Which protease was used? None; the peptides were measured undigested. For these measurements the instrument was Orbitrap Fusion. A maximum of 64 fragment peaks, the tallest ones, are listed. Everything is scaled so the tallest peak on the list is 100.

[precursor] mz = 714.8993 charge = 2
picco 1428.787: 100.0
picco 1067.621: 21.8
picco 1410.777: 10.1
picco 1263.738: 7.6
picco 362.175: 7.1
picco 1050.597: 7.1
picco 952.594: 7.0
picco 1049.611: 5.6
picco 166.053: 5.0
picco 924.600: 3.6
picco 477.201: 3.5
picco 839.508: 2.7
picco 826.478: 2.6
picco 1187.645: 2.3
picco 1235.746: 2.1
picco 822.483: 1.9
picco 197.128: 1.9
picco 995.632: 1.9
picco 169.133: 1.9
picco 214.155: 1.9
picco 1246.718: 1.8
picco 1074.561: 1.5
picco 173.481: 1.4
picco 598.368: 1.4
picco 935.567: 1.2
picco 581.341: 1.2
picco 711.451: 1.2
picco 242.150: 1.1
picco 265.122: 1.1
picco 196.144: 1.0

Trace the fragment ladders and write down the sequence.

The neutral mass is 1427.784 Da for the 2+ precursor at m/z 714.8993.

Starting from water plus a proton (19.018), the y series reads from the C-terminus:
y1 166.053: +147.035 = M(+15.99)
y2 265.122: +99.069 = V
y3 362.175: +97.053 = P
y4 477.201: +115.026 = D
y? 1074.561: +597.360 = an unassigned stretch
y? 1187.645: +113.084 = L/I
MH+ minus the last y ion: 241.15 = a gap that fits L/I + Q (order open)

b series (read from the N-terminus; start 1.007, a proton):
b2 242.150: +241.143 = a gap that fits L/I + Q (order open)
b? 598.368: +356.218 = an unassigned stretch
b? 711.451: +113.083 = L/I
b? 839.508: +128.057 = Q
b? 952.594: +113.086 = L/I
b? 1067.621: +115.027 = D
b? 1263.738: +196.117 = a gap that fits P + V (order open)
Remainder from the last b ion to MH+ minus water: 147.04 = M(+15.99)

Across the two ladders, b 598.368 to the complement of y 1074.561: 243.13 = a gap that fits D + K, or R + S (order open)

Putting the steps together: [241.143]L[243.13]LQLDPVM(ox). This is not a full sequence. Mass does not tell L from I, so L stands for either.

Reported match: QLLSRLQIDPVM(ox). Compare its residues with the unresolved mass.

241.143 Da is QL, whose residues add up to 241.143.
243.13 Da is SR, whose residues add up to 243.133.
Calculated mass 1427.781 Da; observed 1427.784 Da.

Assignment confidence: near certain
Marked peaks: 166.053 -> y1; 214.155 -> a2; 242.150 -> b2; 265.122 -> y2; 362.175 -> y3; 477.201 -> y4; 581.341 -> b5-NH3; 598.368 -> b5; 711.451 -> b6; 822.483 -> b7-NH3; 839.508 -> b7; 924.600 -> a8; 935.567 -> b8-NH3; 952.594 -> b8; 1049.611 -> b9-H2O; 1050.597 -> b9-NH3; 1067.621 -> b9; 1074.561 -> y9; 1187.645 -> y10; 1235.746 -> a11; 1246.718 -> b11-NH3; 1263.738 -> b11; 1428.787 -> precursor